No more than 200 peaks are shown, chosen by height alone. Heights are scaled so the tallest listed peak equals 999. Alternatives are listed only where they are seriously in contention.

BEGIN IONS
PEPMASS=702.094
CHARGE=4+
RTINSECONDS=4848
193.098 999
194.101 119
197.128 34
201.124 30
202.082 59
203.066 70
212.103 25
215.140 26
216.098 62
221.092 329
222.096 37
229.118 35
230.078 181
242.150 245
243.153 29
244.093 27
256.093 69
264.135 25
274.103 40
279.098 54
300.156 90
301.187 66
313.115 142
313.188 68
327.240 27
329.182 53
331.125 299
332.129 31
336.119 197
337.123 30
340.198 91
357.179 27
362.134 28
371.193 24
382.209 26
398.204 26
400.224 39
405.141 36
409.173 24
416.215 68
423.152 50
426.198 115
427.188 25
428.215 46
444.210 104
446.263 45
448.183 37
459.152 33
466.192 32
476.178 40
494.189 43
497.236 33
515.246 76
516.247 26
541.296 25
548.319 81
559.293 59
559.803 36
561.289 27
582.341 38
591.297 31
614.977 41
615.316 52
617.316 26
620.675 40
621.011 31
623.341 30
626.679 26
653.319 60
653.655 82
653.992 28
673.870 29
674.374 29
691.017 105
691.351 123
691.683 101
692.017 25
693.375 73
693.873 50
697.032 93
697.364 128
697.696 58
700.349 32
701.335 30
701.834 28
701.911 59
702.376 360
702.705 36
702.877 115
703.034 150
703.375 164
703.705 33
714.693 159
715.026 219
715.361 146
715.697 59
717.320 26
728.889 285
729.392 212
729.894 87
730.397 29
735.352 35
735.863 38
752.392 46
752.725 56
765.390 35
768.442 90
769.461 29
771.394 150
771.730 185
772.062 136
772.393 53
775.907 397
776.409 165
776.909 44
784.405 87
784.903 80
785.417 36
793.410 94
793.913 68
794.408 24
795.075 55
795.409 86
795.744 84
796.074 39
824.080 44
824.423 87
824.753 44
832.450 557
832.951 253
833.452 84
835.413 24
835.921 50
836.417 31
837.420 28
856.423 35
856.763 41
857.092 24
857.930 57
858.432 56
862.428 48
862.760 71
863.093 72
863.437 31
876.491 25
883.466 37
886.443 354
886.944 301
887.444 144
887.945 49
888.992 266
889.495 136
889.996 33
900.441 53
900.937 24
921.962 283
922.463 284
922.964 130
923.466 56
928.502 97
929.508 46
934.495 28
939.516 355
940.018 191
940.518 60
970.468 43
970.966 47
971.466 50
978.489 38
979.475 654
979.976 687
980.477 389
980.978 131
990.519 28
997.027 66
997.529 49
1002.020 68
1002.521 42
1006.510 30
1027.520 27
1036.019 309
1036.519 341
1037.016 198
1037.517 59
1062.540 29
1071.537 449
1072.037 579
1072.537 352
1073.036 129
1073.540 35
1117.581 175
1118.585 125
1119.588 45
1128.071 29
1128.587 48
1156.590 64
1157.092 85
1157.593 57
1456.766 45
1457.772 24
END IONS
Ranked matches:
- GYDSAGIAIDAGEEPNKPHDSVFLFR, 99%
PTMs: none; Theoretical neutral mass: 2804.3406 Da; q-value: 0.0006; Organism: Pristionchus pacificus; Observed mass: 2804.347 Da; Residues the ladder does not order: G1-Y2, P15-N16, P18-H19, S21-V22, F23-R26
Peak assignments: a2 (193.098), a2 isotope (194.101), ID-CO internal (201.124), DS internal (203.066), PN internal (212.103), SAG internal (216.098), b2 (221.092), b2 isotope (222.096), ID internal (229.118), AGI internal (242.150), AGI internal isotope (243.153), DAG internal (244.093), DSA-H2O internal (256.093), DSA internal (274.103), YD internal (279.098), AID internal (300.156), AGIA internal (313.188), SAGI internal (329.182), DSAG internal (331.125), DSAG internal isotope (332.129), b3 (336.119), b3 isotope (337.123), PNK internal (340.198), IDAG internal (357.179), AIDA internal (371.193), b4-H2O (405.141), b4 (423.152), a5 (466.192), b5-H2O (476.178), b5 (494.189), y9 2+ (559.293), y4 (582.341), y15 3+ (591.297), y16 3+ (614.977), y16 3+ isotope (615.316), y10 2+ (623.341), y17 3+ (653.319), y17 3+ isotope (653.655), y17 3+ 2nd isotope (653.992), y18 3+ (691.017), y18 3+ isotope (691.351), y18 3+ 2nd isotope (691.683), y18 3+ 3rd isotope (692.017), y19 3+ (714.693), y19 3+ isotope (715.026), y19 3+ 2nd isotope (715.361), y19 3+ 3rd isotope (715.697), b8-H2O (717.320), y12 2+ (728.889), y12 2+ isotope (729.392), y12 2+ 2nd isotope (729.894), y12 2+ 3rd isotope (730.397), y20 3+ (752.392), y20 3+ isotope (752.725), y6 (768.442), y21 3+ (771.394), y21 3+ isotope (771.730), y21 3+ 2nd isotope (772.062), y21 3+ 3rd isotope (772.393), y13-H2O 2+ (784.405), y13-H2O 2+ isotope (784.903), y13 2+ (793.410), y13 2+ isotope (793.913), y13 2+ 2nd isotope (794.408), y22 3+ (795.075), y22 3+ isotope (795.409), y22 3+ 2nd isotope (795.744), y22 3+ 3rd isotope (796.074), y23 3+ (824.080), y14 2+ (857.930), y14 2+ isotope (858.432), y24 3+ (862.428), y24 3+ isotope (862.760), y24 3+ 2nd isotope (863.093), y7 (883.466), y15 2+ (886.443), y15 2+ isotope (886.944), y15 2+ 2nd isotope (887.444), y15 2+ 3rd isotope (887.945), y16 2+ (921.962), y16 2+ isotope (922.463), y16 2+ 2nd isotope (922.964), y16 2+ 3rd isotope (923.466), y17-H2O 2+ (970.468), y17-H2O 2+ isotope (970.966), y17-H2O 2+ 2nd isotope (971.466), y17 2+ (979.475), y17 2+ isotope (979.976), y17 2+ 2nd isotope (980.477), y17 2+ 3rd isotope (980.978), y18 2+ (1036.019), y18 2+ isotope (1036.519), y18 2+ 2nd isotope (1037.016), y18 2+ 3rd isotope (1037.517), y19 2+ (1071.537), y19 2+ isotope (1072.037), y19 2+ 2nd isotope (1072.537), y19 2+ 3rd isotope (1073.036), y9 (1117.581), y9 isotope (1118.585), y9 2nd isotope (1119.588), y20 2+ (1128.071), y21 2+ (1156.590), y21 2+ isotope (1157.092), y21 2+ 2nd isotope (1157.593), y12 (1456.766), y12 isotope (1457.772)

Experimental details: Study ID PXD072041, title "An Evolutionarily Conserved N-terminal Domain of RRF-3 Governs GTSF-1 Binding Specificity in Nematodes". Species listed for the study: Caenorhabditis briggsae and Pristionchus pacificus. Sample details: material: whole animals (gravid adults); genotype: wild type; treatment: IgG control (rabbit IgG); time: adult; extract: immunoprecipitation. enzyme=trypsin. Mass spectrometer: Q Exactive Plus. Fragmentation method: HCD.